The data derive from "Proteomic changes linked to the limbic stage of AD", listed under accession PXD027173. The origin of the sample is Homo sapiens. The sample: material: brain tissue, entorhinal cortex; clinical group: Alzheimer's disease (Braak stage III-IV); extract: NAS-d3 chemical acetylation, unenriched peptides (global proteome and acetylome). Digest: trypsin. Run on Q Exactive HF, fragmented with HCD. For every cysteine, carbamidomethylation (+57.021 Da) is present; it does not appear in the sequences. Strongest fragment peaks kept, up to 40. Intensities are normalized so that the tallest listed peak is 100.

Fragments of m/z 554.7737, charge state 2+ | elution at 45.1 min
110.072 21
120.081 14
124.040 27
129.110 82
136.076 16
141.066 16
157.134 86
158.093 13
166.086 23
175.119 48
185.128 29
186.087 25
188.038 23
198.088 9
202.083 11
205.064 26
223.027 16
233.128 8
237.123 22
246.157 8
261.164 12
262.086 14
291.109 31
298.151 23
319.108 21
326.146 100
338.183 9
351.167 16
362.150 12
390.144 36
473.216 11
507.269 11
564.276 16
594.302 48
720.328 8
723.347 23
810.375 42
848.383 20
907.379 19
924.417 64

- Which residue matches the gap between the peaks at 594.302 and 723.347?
  The residue matching the gap of 129.045 is glutamate (E), residue mass 129.043.

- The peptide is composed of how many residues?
  Length: 10 residues.

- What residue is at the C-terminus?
  R, that is, arginine.

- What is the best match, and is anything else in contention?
  ALNSESNFAR (near certain, 99%)

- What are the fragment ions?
  imm F: 120.081
a2: 157.134
y1-NH3: 158.093
y1: 175.119
b2: 185.128
y2: 246.157
y4: 507.269
y5: 594.302
y6: 723.347
y7: 810.375
y8: 924.417

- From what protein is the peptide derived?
  Citrate synthase, mitochondrial (CS, O75390), residues 174 to 183.

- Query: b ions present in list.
  b2.

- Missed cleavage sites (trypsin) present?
  Missed sites: 0.

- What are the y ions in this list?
  y1, y2, y4, y5, y6, y7 and y8.